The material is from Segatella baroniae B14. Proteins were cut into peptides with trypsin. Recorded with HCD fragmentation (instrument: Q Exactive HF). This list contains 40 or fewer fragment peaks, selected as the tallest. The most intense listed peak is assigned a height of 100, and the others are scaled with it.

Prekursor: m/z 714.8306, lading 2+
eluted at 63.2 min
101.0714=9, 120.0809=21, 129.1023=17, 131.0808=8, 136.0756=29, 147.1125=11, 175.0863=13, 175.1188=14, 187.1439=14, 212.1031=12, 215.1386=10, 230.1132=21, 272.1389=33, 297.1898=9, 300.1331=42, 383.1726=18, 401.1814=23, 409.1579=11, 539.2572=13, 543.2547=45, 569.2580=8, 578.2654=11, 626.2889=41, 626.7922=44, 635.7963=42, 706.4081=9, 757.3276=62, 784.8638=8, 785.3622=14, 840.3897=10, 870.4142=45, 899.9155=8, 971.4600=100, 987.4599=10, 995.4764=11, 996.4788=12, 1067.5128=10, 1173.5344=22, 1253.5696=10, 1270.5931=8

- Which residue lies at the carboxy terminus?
  R, that is, arginine.

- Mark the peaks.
  175.1188: y1
539.2572: y4
626.2889: y5
757.3276: y6
870.4142: y7
971.4600: y8
1173.5344: y9
1270.5931: y10
635.7963: y10++
578.2654: y9-H2O++
1253.5696: y10-NH3
626.7922: y10-H2O++
785.3622: b7-H2O
131.0808: a2
187.1439: internal-TL-CO
215.1386: internal-TL
272.1389: internal-PW(ox)-CO
300.1331: internal-PW(ox)
383.1726: internal-PW(ox)T-H2O
401.1814: internal-PW(ox)T
136.0756: Y immonium

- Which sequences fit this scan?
  SAPW(ox)TLMSSYNR (0.99)

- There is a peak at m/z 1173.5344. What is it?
  m/z 1173.5344, ion y9, the last 9 residues (WTLMSSYNR), charge 1+.

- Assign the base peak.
  The annotation at m/z 971.4600 is y8, which stands for the last 8 residues (TLMSSYNR), charge 1+.

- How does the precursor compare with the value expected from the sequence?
  That is an error of -2.6 ppm, since the calculated m/z is 714.8325.

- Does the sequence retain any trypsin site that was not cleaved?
  No site was missed.